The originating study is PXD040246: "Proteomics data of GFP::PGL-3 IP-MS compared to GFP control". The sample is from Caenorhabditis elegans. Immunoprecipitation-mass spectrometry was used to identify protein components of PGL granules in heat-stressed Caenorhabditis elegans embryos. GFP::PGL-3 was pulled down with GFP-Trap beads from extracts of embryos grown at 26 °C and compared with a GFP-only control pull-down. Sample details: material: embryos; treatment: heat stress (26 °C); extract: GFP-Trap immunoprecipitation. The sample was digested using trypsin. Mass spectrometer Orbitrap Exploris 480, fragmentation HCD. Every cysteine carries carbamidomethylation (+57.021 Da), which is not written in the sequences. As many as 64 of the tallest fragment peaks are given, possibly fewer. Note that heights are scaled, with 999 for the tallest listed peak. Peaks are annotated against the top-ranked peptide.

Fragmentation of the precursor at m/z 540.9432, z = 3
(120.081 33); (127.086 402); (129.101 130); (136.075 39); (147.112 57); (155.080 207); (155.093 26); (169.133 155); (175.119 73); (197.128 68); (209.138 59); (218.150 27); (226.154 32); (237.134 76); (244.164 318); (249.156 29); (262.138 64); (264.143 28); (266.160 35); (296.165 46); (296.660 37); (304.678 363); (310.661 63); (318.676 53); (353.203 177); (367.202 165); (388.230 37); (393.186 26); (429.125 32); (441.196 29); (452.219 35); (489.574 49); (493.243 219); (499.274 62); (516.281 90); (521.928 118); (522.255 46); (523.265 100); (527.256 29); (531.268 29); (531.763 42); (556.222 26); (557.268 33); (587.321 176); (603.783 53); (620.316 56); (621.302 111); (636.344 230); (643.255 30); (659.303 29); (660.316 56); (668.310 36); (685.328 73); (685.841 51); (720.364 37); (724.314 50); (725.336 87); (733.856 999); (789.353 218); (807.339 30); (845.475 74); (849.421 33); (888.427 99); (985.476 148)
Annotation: 147.11 -> y1 +K | 244.16 -> y2 +P | 660.32 -> y6 | 789.35 -> y7 +E | 888.43 -> y8 +V | 985.48 -> y9 +P | 493.24 -> y9 2+ | 266.16 -> b2 +HK | 452.22 -> b4 +GE | 523.27 -> b5 +A | 636.34 -> b6 +L | 318.68 -> b6 2+ | 367.20 -> b7 2+ +P | 129.10 -> y1-H2O | 226.15 -> y2-H2O | 264.14 -> y5-H2O 2+ | 441.20 -> internal PVED | 556.22 -> internal PVEDD | 643.26 -> internal PVEDDS
Peptide candidates:
1. HKGEALPVEDDSVPK [99%]
Calculated mass: 1619.8155 Da; Precursor mass error: -4.8 ppm; Neutral mass: 1619.808 Da; Order not shown by the fragments: H1-K2, G3-E4, D10-V13